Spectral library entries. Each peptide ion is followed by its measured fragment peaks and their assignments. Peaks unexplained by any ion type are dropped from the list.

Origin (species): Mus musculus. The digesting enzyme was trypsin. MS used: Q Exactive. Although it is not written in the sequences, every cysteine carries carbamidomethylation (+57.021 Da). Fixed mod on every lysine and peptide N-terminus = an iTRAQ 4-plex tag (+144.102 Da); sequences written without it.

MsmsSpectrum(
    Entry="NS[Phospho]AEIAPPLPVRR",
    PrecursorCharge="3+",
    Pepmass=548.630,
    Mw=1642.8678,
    msms=[(102.06,14.5,"imm E"),(112.09,25.8,"imm R-17"),(145.11,8.9,"tag ion"),(157.11,6.0,"y1-18"),(158.09,4.6,"y1-17"),(169.13,6.0,"internal PV-28"),(175.12,100.0,"y1"),(183.15,21.1,"internal PL-28"),(195.11,4.6,"internal PP"),(197.13,6.2,"internal PV"),(201.09,6.9,"internal AE"),(211.14,17.5,"internal PL"),(231.16,5.8,"a1"),(259.15,20.3,"b1"),(264.17,25.8,"y4^2"),(308.20,17.4,"internal PPL"),(314.17,6.0,"internal AEI"),(328.17,30.8,"b2-98"),(353.23,19.6,"internal PVR"),(369.24,32.4,"y6^2"),(399.21,43.5,"b3-98"),(409.26,7.7,"y7-17^2"),(417.77,60.7,"y7^2"),(453.29,5.5,"y8^2"),(509.83,6.0,"y9^2"),(510.31,30.4,"y4-17"),(515.97,22.9,"precursor-98^3"),(527.34,73.2,"y4"),(528.25,75.9,"b4-98"),(563.37,20.1,"internal PLPVR"),(609.87,5.6,"y11^2"),(626.23,51.2,"b4"),(640.43,12.4,"y5"),(641.34,37.5,"b5-98"),(644.38,5.1,"y12-98^2"),(660.42,14.3,"internal PPLPVR"),(712.38,35.7,"b6-98"),(720.45,32.0,"y6-17"),(737.48,34.0,"y6"),(739.32,31.6,"b5"),(810.35,32.0,"b6"),(817.50,21.9,"y7-17"),(834.53,27.5,"y7")]
)
Confidence in the match: very strong, 99%

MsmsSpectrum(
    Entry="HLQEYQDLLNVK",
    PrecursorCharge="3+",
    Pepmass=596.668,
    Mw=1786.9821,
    msms=[(101.07,23.2,"imm Q"),(102.06,13.0,"imm E"),(110.07,34.0,"imm H"),(136.08,79.1,"imm Y"),(145.11,38.0,"tag ion"),(201.12,6.5,"internal DL-28"),(229.12,7.5,"internal DL"),(244.09,14.5,"internal QD"),(262.16,14.0,"b3^2"),(282.17,14.5,"b1"),(291.22,100.0,"y1"),(292.13,6.5,"internal YQ"),(326.68,6.4,"b4^2"),(390.28,62.5,"y2"),(395.25,14.0,"b2"),(504.33,63.0,"y3"),(523.31,29.6,"b3"),(617.41,26.7,"y4"),(652.35,57.3,"b4"),(787.42,4.8,"a5"),(815.42,20.3,"b5"),(1058.51,23.8,"b7")]
)
Confidence in the match: very strong, 99%

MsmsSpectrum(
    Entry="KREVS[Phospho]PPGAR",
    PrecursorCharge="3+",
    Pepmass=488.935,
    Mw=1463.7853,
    msms=[(102.06,3.6,"imm E"),(112.09,20.8,"imm R-17"),(145.11,9.3,"tag ion"),(155.08,3.7,"internal PG"),(157.11,5.2,"y1-18"),(158.09,20.5,"y1-17"),(175.12,60.1,"y1"),(195.11,2.7,"internal PP"),(226.12,6.7,"internal PGA"),(229.13,3.8,"y2-17"),(246.16,3.2,"y2"),(249.15,4.7,"y5^2"),(252.13,4.6,"internal PPG"),(287.21,14.4,"b2^2"),(303.18,5.7,"y3"),(323.17,4.8,"internal PPGA"),(343.22,13.0,"b3-17^2"),(351.73,51.7,"b3^2"),(383.20,10.3,"y4-17"),(392.75,4.0,"b4-17^2"),(400.23,25.3,"y4"),(401.26,8.3,"b4^2"),(435.77,94.0,"b5-98^2"),(456.28,100.0,"precursor-98^3"),(480.25,10.9,"y5-17"),(484.30,17.3,"b6-98^2"),(497.28,78.8,"y5"),(532.83,5.1,"b7-98^2"),(561.34,19.9,"b8-98^2"),(566.31,10.2,"y6-98"),(596.86,4.1,"b9-98^2"),(665.37,5.1,"y7-98"),(794.42,7.6,"y8-98"),(870.54,3.2,"b5-98")]
)
Confidence in the match: very strong, 99%

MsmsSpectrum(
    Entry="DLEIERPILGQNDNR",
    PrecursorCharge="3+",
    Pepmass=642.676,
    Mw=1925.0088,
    msms=[(101.07,3.3,"imm Q"),(102.06,13.9,"imm E"),(112.09,18.0,"imm R-17"),(145.11,11.4,"tag ion"),(158.09,4.0,"y1-17"),(175.12,28.3,"y1"),(186.09,4.0,"internal GQ"),(215.14,3.7,"internal LE-28"),(243.13,11.0,"internal LE"),(260.14,23.2,"b1"),(272.14,22.4,"y2-17"),(289.16,100.0,"y2"),(450.75,3.5,"b6^2"),(502.26,32.7,"b3"),(615.35,12.0,"b4"),(703.31,6.7,"y6"),(712.88,6.6,"y12^2"),(816.40,16.7,"y7"),(833.95,12.6,"y14^2"),(883.46,4.8,"b6-17"),(1026.53,34.1,"y9")]
)
Confidence in the match: very strong, 99%